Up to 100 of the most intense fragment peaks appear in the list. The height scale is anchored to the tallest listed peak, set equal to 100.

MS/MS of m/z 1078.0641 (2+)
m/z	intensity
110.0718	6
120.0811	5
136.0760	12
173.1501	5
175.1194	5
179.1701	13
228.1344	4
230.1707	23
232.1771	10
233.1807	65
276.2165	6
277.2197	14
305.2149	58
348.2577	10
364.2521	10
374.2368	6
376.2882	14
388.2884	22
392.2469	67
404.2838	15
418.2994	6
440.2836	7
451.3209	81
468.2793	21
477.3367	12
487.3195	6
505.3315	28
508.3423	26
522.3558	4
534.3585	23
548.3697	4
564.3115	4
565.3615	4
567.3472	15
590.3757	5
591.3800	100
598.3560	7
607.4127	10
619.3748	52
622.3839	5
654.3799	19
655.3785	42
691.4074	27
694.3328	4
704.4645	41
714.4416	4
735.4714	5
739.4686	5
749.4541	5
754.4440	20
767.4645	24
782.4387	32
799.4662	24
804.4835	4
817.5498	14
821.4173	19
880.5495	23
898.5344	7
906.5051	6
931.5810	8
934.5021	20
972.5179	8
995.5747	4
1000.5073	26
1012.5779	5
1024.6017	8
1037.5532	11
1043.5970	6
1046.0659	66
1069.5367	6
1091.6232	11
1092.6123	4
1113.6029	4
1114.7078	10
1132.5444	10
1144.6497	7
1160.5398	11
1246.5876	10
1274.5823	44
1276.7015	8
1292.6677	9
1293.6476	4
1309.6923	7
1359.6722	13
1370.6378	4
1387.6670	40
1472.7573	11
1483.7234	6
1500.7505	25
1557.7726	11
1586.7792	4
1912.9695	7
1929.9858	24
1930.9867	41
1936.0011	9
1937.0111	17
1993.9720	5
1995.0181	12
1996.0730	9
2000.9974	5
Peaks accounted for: 136.0760 Imm-Y, 305.2149 cleaved tag, 364.2521 a1, 392.2469 b1, 451.3209 y1, 477.3367 a2, 487.3195 b2-H2O, 505.3315 b2, 534.3585 y2-CH4SO, 591.3800 a3, 598.3560 y2, 619.3748 b3, 655.3785 y3, 704.4645 y4-CH4SO, 754.4440 a4, 782.4387 b4, 817.5498 y5-CH4SO, 972.5179 a5, 1000.5073 b5, 1046.0659 precursor-CH4SO++, 1091.6232 y7-CH4SO, 1132.5444 a6, 1160.5398 b6, 1246.5876 a7, 1274.5823 b7, 1309.6923 y8-CH4SO, 1359.6722 a8, 1370.6378 b8-NH3, 1387.6670 b8, 1472.7573 a9, 1483.7234 b9-NH3, 1500.7505 b9, 1557.7726 b10
Shortlist:
  (+304.21)-SLNYW(+31.99)C(+57.02)NLLGM(+15.99)K(+304.21)	90%
Error: +1.7 ppm | Share of listed intensity explained: 54% | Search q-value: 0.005 | Source protein: Glyoxalase domain-containing protein 4 (GLOD4, Q9HC38) | Residues: 166-177 | Organism: Homo sapiens | Observed mass: 2154.114 Da | Order not shown by the fragments: none

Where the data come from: organism=Homo sapiens. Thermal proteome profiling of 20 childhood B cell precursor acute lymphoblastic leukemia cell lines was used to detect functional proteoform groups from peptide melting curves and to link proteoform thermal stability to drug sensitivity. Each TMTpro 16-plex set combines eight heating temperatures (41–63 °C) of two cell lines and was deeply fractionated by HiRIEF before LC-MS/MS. Experimental condition: material: cells; health: childhood B cell precursor acute lymphoblastic leukemia; extract: soluble protein after heat treatment; fraction: 56. Protein cleavage by trypsin. The mass spectrometer used was Q Exactive HF, with HCD as the fragmentation method.